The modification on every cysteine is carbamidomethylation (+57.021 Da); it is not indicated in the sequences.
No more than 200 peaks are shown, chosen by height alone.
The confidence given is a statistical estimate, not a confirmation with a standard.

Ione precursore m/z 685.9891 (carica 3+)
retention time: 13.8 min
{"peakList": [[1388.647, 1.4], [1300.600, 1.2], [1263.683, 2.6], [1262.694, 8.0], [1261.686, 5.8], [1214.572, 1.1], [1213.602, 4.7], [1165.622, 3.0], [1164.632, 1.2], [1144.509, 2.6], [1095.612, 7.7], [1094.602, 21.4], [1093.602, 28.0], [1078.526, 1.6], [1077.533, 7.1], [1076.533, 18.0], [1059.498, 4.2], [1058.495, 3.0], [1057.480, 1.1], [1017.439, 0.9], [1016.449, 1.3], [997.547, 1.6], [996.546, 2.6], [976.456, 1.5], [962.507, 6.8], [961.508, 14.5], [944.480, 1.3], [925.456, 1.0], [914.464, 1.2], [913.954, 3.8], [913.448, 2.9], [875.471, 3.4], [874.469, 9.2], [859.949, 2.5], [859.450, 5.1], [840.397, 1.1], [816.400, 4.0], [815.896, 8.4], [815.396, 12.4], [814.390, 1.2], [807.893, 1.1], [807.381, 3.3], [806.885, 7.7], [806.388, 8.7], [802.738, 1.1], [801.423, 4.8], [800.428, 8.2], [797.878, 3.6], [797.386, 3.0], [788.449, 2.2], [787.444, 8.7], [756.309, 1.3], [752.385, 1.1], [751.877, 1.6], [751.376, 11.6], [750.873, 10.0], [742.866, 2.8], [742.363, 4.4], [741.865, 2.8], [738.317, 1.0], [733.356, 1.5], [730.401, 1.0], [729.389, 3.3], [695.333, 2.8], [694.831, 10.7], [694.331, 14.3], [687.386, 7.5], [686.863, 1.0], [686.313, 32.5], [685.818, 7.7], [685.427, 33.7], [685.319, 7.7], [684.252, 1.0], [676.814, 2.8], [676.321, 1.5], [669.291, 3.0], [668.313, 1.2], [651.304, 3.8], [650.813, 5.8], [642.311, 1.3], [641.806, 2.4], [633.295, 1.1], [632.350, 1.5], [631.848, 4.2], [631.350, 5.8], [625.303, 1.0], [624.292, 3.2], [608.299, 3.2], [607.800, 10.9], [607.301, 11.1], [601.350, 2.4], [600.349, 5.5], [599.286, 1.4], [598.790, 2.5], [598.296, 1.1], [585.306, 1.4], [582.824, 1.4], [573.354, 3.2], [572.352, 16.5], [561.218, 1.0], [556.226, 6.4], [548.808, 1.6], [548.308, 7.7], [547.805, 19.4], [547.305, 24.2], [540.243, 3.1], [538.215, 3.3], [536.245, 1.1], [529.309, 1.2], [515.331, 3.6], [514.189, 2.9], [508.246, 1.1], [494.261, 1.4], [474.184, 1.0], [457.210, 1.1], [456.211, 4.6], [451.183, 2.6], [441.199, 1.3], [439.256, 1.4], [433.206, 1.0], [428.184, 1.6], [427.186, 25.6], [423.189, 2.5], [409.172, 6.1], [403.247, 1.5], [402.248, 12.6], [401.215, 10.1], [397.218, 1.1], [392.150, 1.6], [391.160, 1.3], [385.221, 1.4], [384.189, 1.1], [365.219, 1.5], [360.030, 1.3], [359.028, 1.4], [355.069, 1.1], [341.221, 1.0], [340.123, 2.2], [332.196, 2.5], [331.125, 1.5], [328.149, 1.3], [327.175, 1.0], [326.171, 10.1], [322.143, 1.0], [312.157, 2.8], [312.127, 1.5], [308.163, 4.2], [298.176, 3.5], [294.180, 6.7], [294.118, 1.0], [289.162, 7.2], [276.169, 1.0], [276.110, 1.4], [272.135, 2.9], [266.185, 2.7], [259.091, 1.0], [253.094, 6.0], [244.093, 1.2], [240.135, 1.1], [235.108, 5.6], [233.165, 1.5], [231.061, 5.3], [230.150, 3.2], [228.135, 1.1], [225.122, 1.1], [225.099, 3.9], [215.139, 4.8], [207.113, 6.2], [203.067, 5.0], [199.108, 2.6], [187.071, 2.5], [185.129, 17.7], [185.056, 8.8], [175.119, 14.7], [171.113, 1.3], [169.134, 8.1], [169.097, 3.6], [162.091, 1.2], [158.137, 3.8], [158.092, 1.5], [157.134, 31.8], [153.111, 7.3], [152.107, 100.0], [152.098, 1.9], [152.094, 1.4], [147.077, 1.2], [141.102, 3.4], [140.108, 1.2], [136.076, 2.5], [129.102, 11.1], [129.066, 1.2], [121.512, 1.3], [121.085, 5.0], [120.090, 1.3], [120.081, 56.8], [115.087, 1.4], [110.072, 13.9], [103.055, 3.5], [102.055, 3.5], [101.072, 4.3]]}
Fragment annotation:
175.119,y1 +R
289.162,y2 +N
402.248,y3 +I
515.331,y4 +L
572.352,y5 +G
787.444,y7 +TN
874.469,y8 +S
961.508,y9 +S
1076.533,y10 +D
1213.602,y11 +H
607.301,y11++
650.813,y12++ +S
694.331,y13++ +S
750.873,y14++ +I
815.396,y15++ +E
913.448,y16++ +K(+68.03)
231.061,b2 +DD
427.186,b3 +K(+68.03)
556.226,b4 +E
158.092,y1-NH3
272.135,y2-NH3
385.221,y3-NH3
944.480,y9-NH3
1059.498,y10-NH3
598.296,y11-H2O++
598.790,y11-NH3++
641.806,y12-H2O++
741.865,y14-H2O++
742.363,y14-NH3++
806.388,y15-H2O++
409.172,b3-H2O
538.215,b4-H2O
651.304,b5-H2O
203.067,a2
340.123,int SHD
341.221,int LIN
423.189,int DK(+68.03)E-H2O
439.256,int K(+68.03)EI
441.199,int DK(+68.03)E
102.055,immonium E
110.072,immonium H
403.247,y3 13C
573.354,y5 13C
599.286,y11-NH3++ 13C
607.800,y11++ 13C
608.299,y11++ 13C2
642.311,y12-H2O++ 13C
694.831,y13++ 13C
695.333,y13++ 13C2
742.866,y14-NH3++ 13C
751.376,y14++ 13C
751.877,y14++ 13C2
752.385,y14++ 13C3
788.449,y7 13C
806.885,y15-H2O++ 13C
807.381,y15-H2O++ 13C2
815.896,y15++ 13C
816.400,y15++ 13C2
875.471,y8 13C
913.954,y16++ 13C
962.507,y9 13C
1077.533,y10 13C
Candidates, best first:
1. DDK(+68.03)EISSHDSSTNGLINR - 0.99
Formula: C83H134N26O35 | Error: -2.4 ppm | Explained intensity: 34% | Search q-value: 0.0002 | Source protein: Glucose-6-phosphate isomerase (pgi, P0A6T2) | Position in protein: 526-543 | Taxon: Escherichia coli | Residues whose order the peaks leave open: T12-N13

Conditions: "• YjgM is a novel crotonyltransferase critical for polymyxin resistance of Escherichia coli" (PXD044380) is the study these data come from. Sample source (organism): Escherichia coli. Sample details: material: whole-cell protein; genotype: wild type; extract: crotonyl-lysine peptide enrichment. Peptides were produced with trypsin as the protease. MS instrument: Q Exactive | fragmentation: HCD.